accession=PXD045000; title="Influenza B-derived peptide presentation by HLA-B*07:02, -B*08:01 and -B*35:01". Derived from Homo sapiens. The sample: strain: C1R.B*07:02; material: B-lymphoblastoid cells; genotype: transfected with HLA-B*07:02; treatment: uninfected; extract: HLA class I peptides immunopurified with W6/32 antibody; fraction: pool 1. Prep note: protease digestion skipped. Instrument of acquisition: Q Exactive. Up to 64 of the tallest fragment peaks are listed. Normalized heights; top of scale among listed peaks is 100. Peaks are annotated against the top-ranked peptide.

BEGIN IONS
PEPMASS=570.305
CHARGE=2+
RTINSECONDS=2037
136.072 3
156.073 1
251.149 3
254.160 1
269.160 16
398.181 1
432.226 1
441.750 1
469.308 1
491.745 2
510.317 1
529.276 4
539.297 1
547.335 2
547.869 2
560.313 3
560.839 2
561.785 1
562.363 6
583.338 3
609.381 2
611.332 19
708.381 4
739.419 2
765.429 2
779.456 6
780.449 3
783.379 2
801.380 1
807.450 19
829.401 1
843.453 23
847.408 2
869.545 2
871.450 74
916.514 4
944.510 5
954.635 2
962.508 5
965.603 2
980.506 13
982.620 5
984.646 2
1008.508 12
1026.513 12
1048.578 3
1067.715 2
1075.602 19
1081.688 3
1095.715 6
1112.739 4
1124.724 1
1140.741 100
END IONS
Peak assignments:
ion	m/z
y2	269.16
y3	432.23
y4	529.28
y6	739.42
b5	611.33
b6	708.38
b7	871.45
b8	1008.51
y2-18	251.15
b5-64	547.34
b7-64	807.45
b8-64	944.51
a5	583.34
a7	843.45
a8	980.51
precursor-17^2	561.79
int. PYH	398.18
Proposed sequence: M[Oxidation]PRPLPYHL (0.99)
Modified residues: oxidation on M1
Monoisotopic mass: 1138.5957 Da
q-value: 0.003
Organism: Homo sapiens
Neutral mass: 1138.595 Da
Order taken from the database: M1-R3, P4-L5